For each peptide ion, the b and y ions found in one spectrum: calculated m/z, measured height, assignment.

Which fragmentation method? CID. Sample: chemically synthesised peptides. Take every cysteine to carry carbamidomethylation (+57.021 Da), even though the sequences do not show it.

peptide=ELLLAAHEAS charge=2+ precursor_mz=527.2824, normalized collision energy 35
243.134 : 13% b2
349.677 : 3% y7²⁺
356.218 : 14% b3
406.219 : 10% y8²⁺
439.243 : 9% b8²⁺
443.188 : 13% y4
469.302 : 12% b4
474.761 : 100% b9²⁺
514.226 : 40% y5
540.339 : 8% b5
585.263 : 93% y6
611.376 : 6% b6
698.347 : 44% y7
748.435 : 3% b7
811.431 : 25% y8
877.478 : 7% b8
948.515 : 30% b9

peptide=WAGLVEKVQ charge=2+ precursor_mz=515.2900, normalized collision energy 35
147.076 : 5% y1
246.145 : 3% y2
258.124 : 28% b2
315.145 : 19% b3
358.221 : 4% y6²⁺
374.240 : 10% y3
386.732 : 3% y7²⁺
392.721 : 2% b7²⁺
422.250 : 1% y8²⁺
428.229 : 42% b4
442.255 : 6% b8²⁺
503.282 : 68% y4
527.298 : 21% b5
602.351 : 100% y5
656.340 : 10% b6
715.435 : 14% y6
772.456 : 100% y7
784.435 : 9% b7
843.493 : 8% y8
883.504 : 29% b8

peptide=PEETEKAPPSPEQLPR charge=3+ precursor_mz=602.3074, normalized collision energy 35
227.103 : 10% b2
272.172 : 2% y2
356.145 : 7% b3
370.208 : 21% y6²⁺
385.256 : 3% y3
393.187 : 2% b7²⁺
413.725 : 1% y7²⁺
441.714 : 8% b8²⁺
457.193 : 3% b4
462.251 : 5% y8²⁺
490.240 : 5% b9²⁺
510.777 : 100% y9²⁺
513.314 : 11% y4
533.756 : 7% b10²⁺
546.296 : 10% y10²⁺
582.283 : 4% b11²⁺
586.235 : 6% b5
610.343 : 2% y11²⁺
642.357 : 4% y5
646.804 : 3% b12²⁺
674.865 : 9% y12²⁺
710.833 : 1% b13²⁺
714.330 : 7% b6
725.388 : 17% y13²⁺
739.410 : 24% y6
767.375 : 23% b14²⁺
785.368 : 22% b7
789.910 : 52% y14²⁺
815.902 : 1% b15²⁺
826.442 : 5% y7
854.431 : 20% y15²⁺
882.420 : 2% b8
923.495 : 13% y8
1020.547 : 12% y9
1066.505 : 7% b10
1091.584 : 2% y10

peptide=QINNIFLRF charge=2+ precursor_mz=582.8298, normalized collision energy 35
166.086 : 3% y1
242.150 : 8% b2
322.187 : 46% y2
348.216 : 1% y5²⁺
356.193 : 4% b3
435.271 : 100% y3
462.259 : 7% y7²⁺
470.236 : 8% b4
500.290 : 74% b8²⁺
518.801 : 7% y8²⁺
583.320 : 1% b5
695.424 : 13% y5
730.388 : 7% b6
809.467 : 12% y6
843.472 : 8% b7
923.510 : 34% y7
999.573 : 6% b8

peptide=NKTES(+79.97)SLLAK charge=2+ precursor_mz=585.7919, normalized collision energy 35
218.150 : 11% y2
243.145 : 18% b2
331.234 : 9% y3
344.193 : 6% b3
349.678 : 1% y6²⁺
364.137 : 1% b6²⁺
414.199 : 3% y7²⁺
444.318 : 5% y4
464.723 : 4% y8²⁺
473.235 : 10% b4
477.221 : 6% b8²⁺
512.739 : 5% b9²⁺
528.770 : 100% y9²⁺
531.350 : 21% y5
640.234 : 2% b5
698.348 : 12% y6
727.266 : 4% b6
827.391 : 5% y7
840.350 : 4% b7
928.439 : 34% y8
953.434 : 10% b8
1024.471 : 13% b9

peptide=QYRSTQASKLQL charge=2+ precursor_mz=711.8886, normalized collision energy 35
260.160 : 9% y2
330.208 : 2% y6²⁺
373.245 : 5% y3
382.688 : 1% b6²⁺
418.206 : 1% b7²⁺
444.761 : 1% y8²⁺
448.230 : 5% b3
461.723 : 2% b8²⁺
488.277 : 1% y9²⁺
501.340 : 10% y4
525.770 : 6% b9²⁺
566.328 : 3% y10²⁺
582.312 : 57% b10²⁺
588.372 : 30% y5
636.310 : 9% b5
646.341 : 100% b11²⁺
647.859 : 16% y11²⁺
659.409 : 8% y6
764.369 : 17% b6
787.467 : 3% y7
835.406 : 42% b7
922.438 : 29% b8
1050.533 : 50% b9
1163.617 : 47% b10
1294.711 : 9% y11

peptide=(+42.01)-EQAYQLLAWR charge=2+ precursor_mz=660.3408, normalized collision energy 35
300.119 : 7% b2
361.198 : 44% y2
371.156 : 17% b3
432.235 : 100% y3
534.219 : 15% b4
545.319 : 24% y4
574.814 : 13% y9²⁺
662.278 : 2% b5
775.362 : 49% b6
786.462 : 16% y6
888.446 : 76% b7
949.525 : 12% y7
959.483 : 48% b8
1020.562 : 5% y8
1145.563 : 18% b9

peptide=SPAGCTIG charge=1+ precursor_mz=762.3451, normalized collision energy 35
256.129 : 2% b3
313.151 : 3% b4
450.202 : 3% y4
473.181 : 21% b5
507.223 : 3% y5
574.229 : 26% b6
578.260 : 33% y6
675.313 : 3% y7
687.313 : 100% b7

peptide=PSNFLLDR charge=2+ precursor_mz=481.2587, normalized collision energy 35
175.119 : 19% y1
185.092 : 26% b2
290.146 : 17% y2
299.135 : 16% b3
389.216 : 5% y6²⁺
403.230 : 52% y3
432.732 : 5% y7²⁺
446.203 : 27% b4
516.314 : 72% y4
559.287 : 15% b5
663.382 : 53% y5
672.372 : 11% b6
777.425 : 100% y6
787.398 : 21% b7
864.457 : 64% y7

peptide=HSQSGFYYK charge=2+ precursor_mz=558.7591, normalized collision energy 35
225.098 : 39% b2
310.176 : 31% y2
322.643 : 1% b6²⁺
353.157 : 4% b3
404.175 : 2% b7²⁺
440.189 : 3% b4
473.239 : 20% y3
485.706 : 1% b8²⁺
490.230 : 1% y8²⁺
497.210 : 3% b5
620.308 : 3% y4
644.279 : 22% b6
677.329 : 12% y5
764.361 : 35% y6
807.342 : 50% b7
892.420 : 59% y7
970.405 : 35% b8
979.452 : 100% y8

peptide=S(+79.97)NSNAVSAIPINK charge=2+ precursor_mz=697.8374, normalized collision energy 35
261.156 : 2% y2
282.049 : 2% b2
471.293 : 100% y4
483.124 : 1% b4
554.161 : 4% b5
557.317 : 2% y11²⁺
584.377 : 7% y5
653.229 : 3% b6
655.414 : 6% y6
740.261 : 1% b7
742.446 : 23% y7
811.298 : 1% b8
841.514 : 6% y8
912.551 : 4% y9
924.382 : 18% b9
1026.594 : 2% y10
1134.519 : 2% b11
1248.562 : 2% b12